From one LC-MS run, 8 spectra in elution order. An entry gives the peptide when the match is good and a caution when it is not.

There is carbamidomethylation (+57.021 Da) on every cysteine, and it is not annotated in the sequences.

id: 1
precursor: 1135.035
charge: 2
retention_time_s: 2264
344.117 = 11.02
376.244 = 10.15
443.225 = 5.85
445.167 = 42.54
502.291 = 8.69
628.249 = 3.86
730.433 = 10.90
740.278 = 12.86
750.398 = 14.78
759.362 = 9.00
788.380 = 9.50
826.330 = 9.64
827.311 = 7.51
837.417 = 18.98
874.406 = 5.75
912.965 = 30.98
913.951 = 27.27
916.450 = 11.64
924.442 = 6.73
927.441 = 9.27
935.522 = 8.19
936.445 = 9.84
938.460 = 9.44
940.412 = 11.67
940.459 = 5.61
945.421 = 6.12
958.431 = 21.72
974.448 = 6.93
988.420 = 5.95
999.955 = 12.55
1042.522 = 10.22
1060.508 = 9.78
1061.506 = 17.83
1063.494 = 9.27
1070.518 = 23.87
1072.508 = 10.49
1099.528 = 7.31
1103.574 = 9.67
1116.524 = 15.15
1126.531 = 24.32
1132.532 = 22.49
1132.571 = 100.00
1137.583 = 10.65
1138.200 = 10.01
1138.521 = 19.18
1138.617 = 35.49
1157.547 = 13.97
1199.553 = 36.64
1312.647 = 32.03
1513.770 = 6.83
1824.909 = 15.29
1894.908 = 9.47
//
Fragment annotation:
344.117: b3
445.167: b4
502.291: y4
740.278: b7-NH3
826.330: b8-H2O
827.311: b8-NH3
837.417: y7
912.965: y17²⁺
938.460: y8
940.412: b9-NH3
1042.522: a10
1070.518: b10
1126.531: parent-NH3²⁺
1157.547: b11
1199.553: y11
1312.647: y12
1824.909: y17
ID: DNNTPSQSIISSSTSTM[Oxidation]QNLK
Conf.: 90%
Elemental formula: C90H153N27O39S | Precursor neutral mass: 2268.055 Da | Order not fixed by the main ion series: D1-N3, P5-I9, S15-M17, Q18-K21

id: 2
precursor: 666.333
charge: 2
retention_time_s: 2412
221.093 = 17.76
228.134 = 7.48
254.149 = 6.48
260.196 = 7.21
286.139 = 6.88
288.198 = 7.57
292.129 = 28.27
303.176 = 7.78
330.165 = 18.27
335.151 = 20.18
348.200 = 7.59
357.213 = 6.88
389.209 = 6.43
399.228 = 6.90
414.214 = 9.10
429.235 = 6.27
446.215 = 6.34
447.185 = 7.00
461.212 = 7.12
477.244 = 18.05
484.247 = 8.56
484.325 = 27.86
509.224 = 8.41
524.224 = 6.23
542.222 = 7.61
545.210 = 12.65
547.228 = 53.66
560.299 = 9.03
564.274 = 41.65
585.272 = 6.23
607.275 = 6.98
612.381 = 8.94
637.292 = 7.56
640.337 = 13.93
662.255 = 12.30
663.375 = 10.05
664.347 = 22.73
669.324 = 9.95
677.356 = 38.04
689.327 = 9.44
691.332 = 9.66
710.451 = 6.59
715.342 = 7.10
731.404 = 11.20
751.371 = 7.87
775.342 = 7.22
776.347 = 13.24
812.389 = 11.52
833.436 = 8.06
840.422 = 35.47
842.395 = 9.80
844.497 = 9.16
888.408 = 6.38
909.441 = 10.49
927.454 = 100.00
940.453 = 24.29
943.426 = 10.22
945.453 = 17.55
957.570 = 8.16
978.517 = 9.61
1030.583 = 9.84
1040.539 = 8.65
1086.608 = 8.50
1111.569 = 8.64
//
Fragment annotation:
221.093: b2
292.129: b3
303.176: y3
477.244: y5
564.274: y6
637.292: b6-H2O
677.356: y7
840.422: y8
909.441: y9-H2O
927.454: y9
1040.539: y10
1111.569: y11
ID: GYALSYLSSSAGR
Conf.: 99%
Elemental formula: C58H90N16O20 | Precursor neutral mass: 1330.651 Da | Order not fixed by the main ion series: G1-Y2, A11-R13

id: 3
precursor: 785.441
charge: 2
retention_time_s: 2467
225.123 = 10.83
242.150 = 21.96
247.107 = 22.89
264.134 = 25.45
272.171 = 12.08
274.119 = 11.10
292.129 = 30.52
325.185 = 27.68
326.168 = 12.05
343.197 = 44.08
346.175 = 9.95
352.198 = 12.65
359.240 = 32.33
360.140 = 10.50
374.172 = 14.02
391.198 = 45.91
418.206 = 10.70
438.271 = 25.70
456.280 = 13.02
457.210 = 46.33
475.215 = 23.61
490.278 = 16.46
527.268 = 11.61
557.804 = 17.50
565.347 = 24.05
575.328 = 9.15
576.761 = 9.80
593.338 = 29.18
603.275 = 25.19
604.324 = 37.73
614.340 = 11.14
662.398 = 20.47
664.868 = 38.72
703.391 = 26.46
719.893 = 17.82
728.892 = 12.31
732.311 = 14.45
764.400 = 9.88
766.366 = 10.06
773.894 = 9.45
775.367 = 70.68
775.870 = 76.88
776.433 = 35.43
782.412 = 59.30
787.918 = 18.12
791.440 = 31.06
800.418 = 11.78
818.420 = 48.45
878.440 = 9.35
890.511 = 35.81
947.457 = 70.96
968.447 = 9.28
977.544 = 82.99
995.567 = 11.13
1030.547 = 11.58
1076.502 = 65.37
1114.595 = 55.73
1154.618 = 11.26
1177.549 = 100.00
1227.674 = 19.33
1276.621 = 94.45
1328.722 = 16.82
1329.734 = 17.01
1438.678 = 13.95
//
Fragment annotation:
225.123: b2-NH3
242.150: b2
325.185: b3-H2O
326.168: b3-NH3
343.197: b3
352.198: int. TIH
359.240: y3
438.271: b4-H2O
456.280: b4
557.804: y10²⁺
565.347: a5
575.328: b5-H2O
593.338: b5
614.340: y11²⁺
662.398: y6
664.868: y12²⁺
719.893: y13-H2O²⁺
728.892: y13²⁺
776.433: parent-H2O²⁺
791.440: y7
890.511: y8
977.544: y9
1114.595: y10
1154.618: b10
1227.674: y11
1328.722: y12
1329.734: y12 M+1
ID: IQTIHSVEVFGAIR
Conf.: 99%
Elemental formula: C71H116N20O20 | Precursor neutral mass: 1568.867 Da | Order not fixed by the main ion series: V9-F10, A12-R14

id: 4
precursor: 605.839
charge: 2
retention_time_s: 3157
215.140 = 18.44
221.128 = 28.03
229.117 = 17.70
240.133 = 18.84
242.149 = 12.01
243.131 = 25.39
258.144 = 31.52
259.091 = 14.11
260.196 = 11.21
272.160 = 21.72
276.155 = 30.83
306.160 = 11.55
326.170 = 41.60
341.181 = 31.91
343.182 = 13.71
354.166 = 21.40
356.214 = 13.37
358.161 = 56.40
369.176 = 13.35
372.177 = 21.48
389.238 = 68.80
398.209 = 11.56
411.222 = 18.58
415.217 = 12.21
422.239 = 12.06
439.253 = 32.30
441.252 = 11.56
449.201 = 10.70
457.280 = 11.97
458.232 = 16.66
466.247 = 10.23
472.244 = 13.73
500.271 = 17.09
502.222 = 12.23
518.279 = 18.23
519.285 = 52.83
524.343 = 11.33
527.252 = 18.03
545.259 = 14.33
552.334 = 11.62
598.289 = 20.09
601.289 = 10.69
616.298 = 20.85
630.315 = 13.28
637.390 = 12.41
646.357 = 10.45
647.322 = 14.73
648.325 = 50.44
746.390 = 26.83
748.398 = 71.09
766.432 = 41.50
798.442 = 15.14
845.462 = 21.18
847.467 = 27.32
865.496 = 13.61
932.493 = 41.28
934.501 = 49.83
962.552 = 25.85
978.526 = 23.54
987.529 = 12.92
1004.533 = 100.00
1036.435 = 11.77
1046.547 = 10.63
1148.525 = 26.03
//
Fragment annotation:
221.128: a2
411.222: y3
637.390: y5
766.432: y6
865.496: y7
962.552: y8
1046.547: b9-H2O
ID: TFPVEILYTK
Conf.: 90%
Elemental formula: C59H91N11O16 | Precursor neutral mass: 1209.663 Da | Order not fixed by the main ion series: T1-F2, Y8-K10

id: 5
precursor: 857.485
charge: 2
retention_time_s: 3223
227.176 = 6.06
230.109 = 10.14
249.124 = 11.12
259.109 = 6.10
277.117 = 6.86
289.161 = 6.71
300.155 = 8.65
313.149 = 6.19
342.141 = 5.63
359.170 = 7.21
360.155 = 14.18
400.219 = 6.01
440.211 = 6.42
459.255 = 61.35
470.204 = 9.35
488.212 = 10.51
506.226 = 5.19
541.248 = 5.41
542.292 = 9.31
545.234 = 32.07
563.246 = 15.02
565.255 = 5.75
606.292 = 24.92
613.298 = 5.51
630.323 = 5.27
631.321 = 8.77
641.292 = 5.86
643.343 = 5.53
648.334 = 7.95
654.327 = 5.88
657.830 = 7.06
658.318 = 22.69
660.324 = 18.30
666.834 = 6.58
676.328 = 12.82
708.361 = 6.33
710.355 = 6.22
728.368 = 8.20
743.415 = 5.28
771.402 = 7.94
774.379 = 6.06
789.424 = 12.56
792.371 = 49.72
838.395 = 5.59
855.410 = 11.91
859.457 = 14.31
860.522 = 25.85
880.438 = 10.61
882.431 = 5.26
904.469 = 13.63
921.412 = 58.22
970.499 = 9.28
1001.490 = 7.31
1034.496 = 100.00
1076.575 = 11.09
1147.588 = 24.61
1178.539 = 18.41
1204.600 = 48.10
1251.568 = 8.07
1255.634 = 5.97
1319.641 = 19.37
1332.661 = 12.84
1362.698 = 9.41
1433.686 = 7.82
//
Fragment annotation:
227.176: b2
289.161: y2
541.248: y4
631.321: y10²⁺
654.327: y5
904.469: y7
ID: LLIIDEIHLLHDNR
Conf.: 90%
Elemental formula: C77H128N22O22 | Precursor neutral mass: 1712.955 Da | Order not fixed by the main ion series: D5-I7, H8-L9, H11-D12, N13-R14

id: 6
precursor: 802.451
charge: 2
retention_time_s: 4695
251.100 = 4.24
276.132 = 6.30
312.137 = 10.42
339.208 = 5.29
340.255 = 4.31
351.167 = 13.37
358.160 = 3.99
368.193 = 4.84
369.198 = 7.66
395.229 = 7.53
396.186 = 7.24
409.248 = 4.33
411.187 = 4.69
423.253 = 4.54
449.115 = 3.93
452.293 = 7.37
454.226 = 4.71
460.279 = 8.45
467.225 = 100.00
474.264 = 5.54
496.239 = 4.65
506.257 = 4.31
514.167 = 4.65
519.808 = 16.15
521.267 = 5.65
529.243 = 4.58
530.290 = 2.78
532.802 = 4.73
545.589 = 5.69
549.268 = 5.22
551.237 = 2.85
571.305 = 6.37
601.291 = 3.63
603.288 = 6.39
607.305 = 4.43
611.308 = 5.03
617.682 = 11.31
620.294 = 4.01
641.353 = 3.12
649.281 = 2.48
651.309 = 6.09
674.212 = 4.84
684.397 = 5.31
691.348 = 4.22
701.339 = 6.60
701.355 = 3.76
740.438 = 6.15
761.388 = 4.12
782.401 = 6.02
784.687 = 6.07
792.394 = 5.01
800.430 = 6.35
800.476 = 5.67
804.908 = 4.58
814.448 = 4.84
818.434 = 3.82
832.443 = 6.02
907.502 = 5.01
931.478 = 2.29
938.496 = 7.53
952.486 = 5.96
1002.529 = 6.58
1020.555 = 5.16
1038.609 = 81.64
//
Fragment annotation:
368.193: a4
396.186: b4
467.225: b5
519.808: y10²⁺
549.268: b6-NH3
1038.609: y10
ID: [Gln->pyro-Glu]-QIGNAVPPPLAFALGR
Conf.: 60%
Precursor neutral mass: 1602.887 Da

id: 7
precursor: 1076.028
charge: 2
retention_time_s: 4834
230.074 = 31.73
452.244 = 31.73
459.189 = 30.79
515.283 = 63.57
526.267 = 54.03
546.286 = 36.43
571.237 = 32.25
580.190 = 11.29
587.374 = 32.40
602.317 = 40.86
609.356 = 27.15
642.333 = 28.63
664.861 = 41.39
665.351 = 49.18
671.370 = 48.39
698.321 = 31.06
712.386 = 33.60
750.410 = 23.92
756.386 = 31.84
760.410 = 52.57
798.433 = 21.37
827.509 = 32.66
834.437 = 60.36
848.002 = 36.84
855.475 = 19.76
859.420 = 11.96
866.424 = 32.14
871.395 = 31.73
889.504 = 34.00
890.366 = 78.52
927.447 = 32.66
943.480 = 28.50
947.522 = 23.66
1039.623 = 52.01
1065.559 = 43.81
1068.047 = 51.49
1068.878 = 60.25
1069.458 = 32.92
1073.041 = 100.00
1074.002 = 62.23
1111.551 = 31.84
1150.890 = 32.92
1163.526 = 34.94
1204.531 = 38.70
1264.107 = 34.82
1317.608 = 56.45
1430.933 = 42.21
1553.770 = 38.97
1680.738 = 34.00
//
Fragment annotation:
834.437: b7
890.366: y6
947.522: b8
1204.531: y9
1317.608: y10
1553.770: b13
1680.738: y13
ID: IPFLSEFLNSLYECQYK
Conf.: 90%
Elemental formula: C101H147N21O29S | Precursor neutral mass: 2150.041 Da | Order not fixed by the main ion series: I1-L4, S5-F7, N9-L11, Y12-E13, C14-K17

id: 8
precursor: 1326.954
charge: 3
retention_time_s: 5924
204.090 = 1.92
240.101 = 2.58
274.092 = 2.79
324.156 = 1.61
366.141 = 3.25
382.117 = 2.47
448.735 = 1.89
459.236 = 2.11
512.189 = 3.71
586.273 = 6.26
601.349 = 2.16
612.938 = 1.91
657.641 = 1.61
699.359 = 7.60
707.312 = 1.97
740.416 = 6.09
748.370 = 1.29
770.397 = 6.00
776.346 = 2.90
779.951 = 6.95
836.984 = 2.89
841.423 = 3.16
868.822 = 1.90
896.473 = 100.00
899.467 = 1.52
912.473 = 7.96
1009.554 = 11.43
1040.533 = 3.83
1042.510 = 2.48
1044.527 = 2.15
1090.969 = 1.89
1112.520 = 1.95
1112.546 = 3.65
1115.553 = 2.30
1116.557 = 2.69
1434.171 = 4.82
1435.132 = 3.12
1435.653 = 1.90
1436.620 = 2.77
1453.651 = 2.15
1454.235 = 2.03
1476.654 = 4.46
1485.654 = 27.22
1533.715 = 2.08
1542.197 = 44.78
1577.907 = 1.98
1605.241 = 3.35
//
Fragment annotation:
324.156: int. PPE
448.735: y8²⁺
586.273: b5
699.359: b6
770.397: b7
841.423: b8
896.473: y8
912.473: b9
1009.554: y9
1112.546: b11
1434.171: y26²⁺
1605.241: y30²⁺
ID: DIEDILAAAEAGEEENDEEGGWGLEDLVLPPELDTPK
Conf.: 60%
Precursor neutral mass: 3977.840 Da

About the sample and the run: Sample organism: Arabidopsis thaliana. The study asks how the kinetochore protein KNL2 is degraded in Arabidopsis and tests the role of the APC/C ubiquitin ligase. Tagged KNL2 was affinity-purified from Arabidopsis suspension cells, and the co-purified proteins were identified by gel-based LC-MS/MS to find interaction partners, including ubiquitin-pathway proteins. GS-tagged KNL2 was affinity-purified on IgG magnetic beads from PSB-D cell extracts, separated by SDS-PAGE, and the gel lanes were sliced and digested in-gel with trypsin. Peptides were run on a C18 nanoLC coupled to a maXis plus UHR-QTOF with DDA and CID. The sample: extract: IgG bead affinity purification, in-gel tryptic digest. The enzyme used for digestion was trypsin. Acquisition instrument: maXis.